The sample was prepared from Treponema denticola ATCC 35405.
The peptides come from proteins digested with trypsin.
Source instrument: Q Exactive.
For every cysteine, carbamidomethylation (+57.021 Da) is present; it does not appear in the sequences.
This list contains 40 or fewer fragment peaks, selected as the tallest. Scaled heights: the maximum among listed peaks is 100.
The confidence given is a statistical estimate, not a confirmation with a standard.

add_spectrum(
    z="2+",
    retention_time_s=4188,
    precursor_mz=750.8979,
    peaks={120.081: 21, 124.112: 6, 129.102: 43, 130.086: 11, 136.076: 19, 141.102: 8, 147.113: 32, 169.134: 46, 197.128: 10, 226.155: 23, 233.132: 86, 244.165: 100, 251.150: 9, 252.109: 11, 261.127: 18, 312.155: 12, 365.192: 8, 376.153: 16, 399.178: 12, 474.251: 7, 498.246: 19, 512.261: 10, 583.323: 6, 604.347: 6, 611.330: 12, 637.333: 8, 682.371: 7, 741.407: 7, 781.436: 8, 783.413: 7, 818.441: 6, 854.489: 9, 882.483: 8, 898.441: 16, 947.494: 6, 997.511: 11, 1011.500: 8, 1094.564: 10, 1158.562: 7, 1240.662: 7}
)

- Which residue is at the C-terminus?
  K, that is, lysine.

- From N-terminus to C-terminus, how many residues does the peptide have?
  The peptide has 13 residues.

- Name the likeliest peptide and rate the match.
  #1 M(+15.99)IDTGILHNFVPK - high

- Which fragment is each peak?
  {"244.165": "y2", "233.132": "a2", "129.102": "y1-H2O", "147.113": "y1", "226.155": "y2-H2O", "120.081": "F immonium", "498.246": "internal HNFV", "261.127": "b2", "376.153": "b3", "312.155": "b3-CH4SO", "399.178": "internal HNF", "130.086": "y1-NH3", "252.109": "internal HN", "197.128": "b2-CH4SO", "512.261": "internal LHNF", "1094.564": "b10-CH4SO", "251.150": "internal LH", "854.489": "y7", "1011.500": "b9", "365.192": "internal LHN", "1158.562": "b10", "741.407": "y6", "1240.662": "y11", "947.494": "b9-CH4SO", "604.347": "y5"}

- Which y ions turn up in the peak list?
  y1, y2, y5, y6, y7 and y11.

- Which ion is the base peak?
  The ion y2 accounts for m/z 244.165: the last 2 residues (PK), charge 1+.

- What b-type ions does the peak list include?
  b2, b3, b9 and b10.